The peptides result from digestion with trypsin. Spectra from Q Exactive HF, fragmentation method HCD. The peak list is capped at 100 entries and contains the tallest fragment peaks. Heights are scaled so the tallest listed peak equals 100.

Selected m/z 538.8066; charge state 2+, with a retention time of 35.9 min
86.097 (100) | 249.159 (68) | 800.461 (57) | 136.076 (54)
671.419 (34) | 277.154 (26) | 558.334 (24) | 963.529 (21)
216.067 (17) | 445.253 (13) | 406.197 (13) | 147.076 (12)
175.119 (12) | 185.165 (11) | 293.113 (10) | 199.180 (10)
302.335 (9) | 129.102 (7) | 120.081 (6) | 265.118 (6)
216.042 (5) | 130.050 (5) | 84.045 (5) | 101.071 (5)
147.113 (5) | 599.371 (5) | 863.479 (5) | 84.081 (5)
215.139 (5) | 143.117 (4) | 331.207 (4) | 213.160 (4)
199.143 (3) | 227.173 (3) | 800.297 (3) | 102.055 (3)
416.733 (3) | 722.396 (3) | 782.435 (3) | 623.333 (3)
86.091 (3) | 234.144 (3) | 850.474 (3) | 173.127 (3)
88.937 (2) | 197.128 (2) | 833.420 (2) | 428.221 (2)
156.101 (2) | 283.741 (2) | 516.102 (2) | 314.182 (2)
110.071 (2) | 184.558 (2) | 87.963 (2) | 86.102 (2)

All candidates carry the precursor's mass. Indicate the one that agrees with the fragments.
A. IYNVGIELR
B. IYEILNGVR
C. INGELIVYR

The answer is B.

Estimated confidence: 99%
Assignments: immonium E-18 84.045; immonium L/I 86.097; immonium E 102.055; immonium Y 136.076; y1 175.119; int IL-28 199.180; int IL 227.173; a2 249.159; int YE-28 265.118; b2 277.154; int YE 293.113; y3-17 314.182; y3 331.207; b3 406.197; y4-17 428.221; y4 445.253; y5 558.334; y6 671.419; y7 800.461; y8 963.529